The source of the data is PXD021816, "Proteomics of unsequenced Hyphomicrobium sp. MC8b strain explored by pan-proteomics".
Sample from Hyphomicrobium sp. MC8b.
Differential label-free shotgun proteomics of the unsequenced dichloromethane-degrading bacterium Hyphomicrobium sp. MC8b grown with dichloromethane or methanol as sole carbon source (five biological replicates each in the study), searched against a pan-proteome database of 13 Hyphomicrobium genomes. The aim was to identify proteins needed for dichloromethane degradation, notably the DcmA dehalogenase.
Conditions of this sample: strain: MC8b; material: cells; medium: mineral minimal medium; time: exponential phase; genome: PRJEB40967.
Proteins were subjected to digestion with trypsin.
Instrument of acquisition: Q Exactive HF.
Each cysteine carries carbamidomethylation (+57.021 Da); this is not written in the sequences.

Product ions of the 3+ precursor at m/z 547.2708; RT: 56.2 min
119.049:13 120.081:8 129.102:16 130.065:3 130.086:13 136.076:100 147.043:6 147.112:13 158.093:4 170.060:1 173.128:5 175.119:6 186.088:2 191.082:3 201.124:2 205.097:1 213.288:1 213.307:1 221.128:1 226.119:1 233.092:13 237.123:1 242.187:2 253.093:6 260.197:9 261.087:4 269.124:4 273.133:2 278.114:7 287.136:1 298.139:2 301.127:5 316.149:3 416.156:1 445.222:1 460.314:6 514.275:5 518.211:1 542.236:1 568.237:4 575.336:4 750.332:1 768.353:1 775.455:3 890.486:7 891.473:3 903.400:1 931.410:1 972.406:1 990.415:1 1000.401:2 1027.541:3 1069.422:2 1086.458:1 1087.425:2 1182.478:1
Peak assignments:
147.112,y1 +K
260.197,y2 +L
460.314,y4 +SL
575.336,y5 +D
775.455,y7 +SL
890.486,y8 +D
1027.541,y9 +H
514.275,y9++
278.114,b2 +YN
129.102,y1-H2O
130.086,y1-NH3
242.187,y2-H2O
261.087,b2-NH3
158.093,internal-NA-CO
173.128,internal-SL-CO
186.088,internal-NA
201.124,internal-SL
253.093,internal-HD
269.124,internal-NAT-H2O
287.136,internal-NAT
298.139,internal-DSL-H2O
316.149,internal-DSL
416.156,internal-YHD
136.076,imm Y
Top candidate: YNATYHDSLDSLLK [near certain]
Bonds covered: 8 of 13
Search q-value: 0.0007
Neutral mass: 1638.791 Da
Order taken from the database: Y1-N2, A3-Y5, S8-L9, S11-L12